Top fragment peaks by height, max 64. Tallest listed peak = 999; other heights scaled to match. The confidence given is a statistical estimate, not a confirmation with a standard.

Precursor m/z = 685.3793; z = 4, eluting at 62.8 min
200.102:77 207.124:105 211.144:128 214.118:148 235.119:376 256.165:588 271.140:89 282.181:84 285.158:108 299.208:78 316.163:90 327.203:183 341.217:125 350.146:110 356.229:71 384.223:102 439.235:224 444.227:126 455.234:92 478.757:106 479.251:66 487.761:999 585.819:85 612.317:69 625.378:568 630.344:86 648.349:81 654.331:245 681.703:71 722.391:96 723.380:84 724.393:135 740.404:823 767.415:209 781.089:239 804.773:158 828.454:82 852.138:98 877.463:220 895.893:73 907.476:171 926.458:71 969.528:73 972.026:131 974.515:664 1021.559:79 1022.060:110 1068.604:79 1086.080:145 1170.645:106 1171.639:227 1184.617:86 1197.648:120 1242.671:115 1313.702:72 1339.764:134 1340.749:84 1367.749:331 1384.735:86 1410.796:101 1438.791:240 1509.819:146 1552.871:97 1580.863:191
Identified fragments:
y3 +PPK	341.217
y6 +GAR	625.378
y7 +N(+0.98)	740.404
y8 +H	877.463
y8^2+	439.235
y9 +P	974.515
y9^2+	487.761
y11 +PV	1170.645
y11^2+	585.819
y18^2+	972.026
y18^3+	648.349
y19^2+ +V	1021.559
y22^3+ +GLE	781.089
y23^3+ +A	804.773
y24^3+ +A	828.454
y25^3+ +A	852.138
b3 +ALA	256.165
b4 +A	327.203
b22^2+	1086.080
b22^3+	724.393
y7-NH3	723.380
y9-NH3^2+	479.251
y23-H2O^2+	1197.648
a4	299.208
int(AAG)	200.102
int(PH-CO)	207.124
int(AAA)	214.118
int(PH)	235.119
int(AAAG)	271.140
int(PHN(+0.98))	350.146
y19^2+ 13C	1022.060
Peptide: ALAAAGLEVTSIRDVTPVPHN(+0.98)GARPPK (99%)
PTMs: deamidation on N21
Molecular formula: C120H200N36O37
Precursor error: +0.2 ppm
Intensity explained: 64%
Taxon: Streptococcus mutans
Neutral mass: 2737.488 Da
Order taken from the database: A1-L2, G6-E8, T10-T16, P17-V18, A23-R24, P25-K27

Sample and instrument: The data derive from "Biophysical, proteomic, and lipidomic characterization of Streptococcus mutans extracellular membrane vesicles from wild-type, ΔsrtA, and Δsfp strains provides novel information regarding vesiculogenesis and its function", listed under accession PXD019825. Sample from Streptococcus mutans serotype C. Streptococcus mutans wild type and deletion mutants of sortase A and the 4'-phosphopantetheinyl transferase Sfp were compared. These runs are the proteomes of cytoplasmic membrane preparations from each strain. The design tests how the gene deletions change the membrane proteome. Conditions of this sample: material: cytoplasmic membrane; medium: Terleckyj defined medium; genotype: wild type. Enzymatic digestion was performed using trypsin. Instrument = Q Exactive HF.